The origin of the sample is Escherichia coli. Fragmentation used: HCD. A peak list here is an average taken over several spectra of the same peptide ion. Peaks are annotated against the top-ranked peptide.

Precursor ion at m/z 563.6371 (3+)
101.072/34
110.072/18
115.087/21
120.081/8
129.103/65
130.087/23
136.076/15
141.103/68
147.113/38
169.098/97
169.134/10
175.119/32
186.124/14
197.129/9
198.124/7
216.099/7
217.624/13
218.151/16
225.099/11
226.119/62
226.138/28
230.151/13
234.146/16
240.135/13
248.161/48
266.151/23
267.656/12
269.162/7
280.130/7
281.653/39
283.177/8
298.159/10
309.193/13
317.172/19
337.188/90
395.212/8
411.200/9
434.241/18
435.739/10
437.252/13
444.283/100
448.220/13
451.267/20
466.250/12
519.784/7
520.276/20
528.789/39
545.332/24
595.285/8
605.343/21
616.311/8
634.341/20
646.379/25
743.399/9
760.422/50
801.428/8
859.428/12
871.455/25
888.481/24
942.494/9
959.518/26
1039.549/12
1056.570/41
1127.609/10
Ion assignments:
444.28 → y4
169.10 → b2
337.19 → b4
141.10 → a2
129.10 → y1-H2O
226.12 → int PQ
760.42 → y7
248.16 → y2
1056.57 → y10
528.79 → y10^2
147.11 → y1
101.07 → immonium Q
959.52 → y9
646.38 → y6
871.46 → y8-NH3
888.48 → y8
545.33 → y5
266.15 → b3
130.09 → y1-NH3
520.28 → y10-NH3^2
434.24 → b5
230.15 → y2-H2O
309.19 → a4
240.14 → int APA
1039.55 → y10-NH3
435.74 → y8-H2O^2
169.13 → int PV-CO
1127.61 → y11
743.40 → y7-NH3
411.20 → int PAQN
942.49 → y9-NH3
197.13 → int PV
616.31 → b7-NH3
801.43 → b9
216.10 → int NT
519.78 → y10-H2O^2
198.12 → int PQ-CO
Candidate: PAPAPQAPAQNTTPVTK
Match confidence: 0.99
PTMs: none | Calculated mass: 1687.8893 Da | Matched intensity: 72%